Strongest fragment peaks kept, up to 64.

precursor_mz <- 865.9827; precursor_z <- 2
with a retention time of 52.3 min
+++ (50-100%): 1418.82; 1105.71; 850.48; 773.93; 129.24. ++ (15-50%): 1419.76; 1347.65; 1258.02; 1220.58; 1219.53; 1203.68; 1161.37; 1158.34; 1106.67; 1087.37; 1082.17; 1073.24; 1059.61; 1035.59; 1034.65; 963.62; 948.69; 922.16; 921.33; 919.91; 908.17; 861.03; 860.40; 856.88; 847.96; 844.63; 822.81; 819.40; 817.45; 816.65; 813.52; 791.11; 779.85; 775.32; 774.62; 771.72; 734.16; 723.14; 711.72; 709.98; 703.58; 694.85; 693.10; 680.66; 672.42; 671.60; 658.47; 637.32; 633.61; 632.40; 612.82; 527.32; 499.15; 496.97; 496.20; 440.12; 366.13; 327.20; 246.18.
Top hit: ALKAQNAALFASIEQR
Probability correct: 99%
Modifications: none | Precursor mass error: +1.9 ppm | Intensity explained: 33% | Bonds covered: 9 of 15 | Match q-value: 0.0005 | Measured neutral mass: 1729.951 Da
Interpreted peaks: 527.32 = y4-H2O, 632.40 = y5, 703.58 = y6, 709.98 = y13^2, 773.93 = y14^2, 850.48 = y7, 856.88 = precursor-H2O^2, 963.62 = y8, 1034.65 = y9, 1035.59 = y9 13C, 1105.71 = y10, 1106.67 = y10 13C, 1347.65 = y12, 1418.82 = y13, 1419.76 = y13 13C

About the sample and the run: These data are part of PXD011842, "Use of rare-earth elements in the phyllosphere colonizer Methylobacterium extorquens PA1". Sample organism: Methylorubrum extorquens PA1. Cells lysed in 8 M urea by sonication, reduced with TCEP, alkylated with iodoacetamide, trypsin-digested, C18-desalted; nanoLC on a 50 cm EASY-Spray C18 column, Orbitrap Fusion DDA top-speed with HCD and ion-trap MS2. The sample: strain: PA1; material: bacterial cells; setting: in planta (Arabidopsis thaliana phyllosphere). Digestion: trypsin. Acquisition details: instrument Orbitrap Fusion, fragmentation HCD. Fragment masses are of low resolution, good to about 0.5 m/z.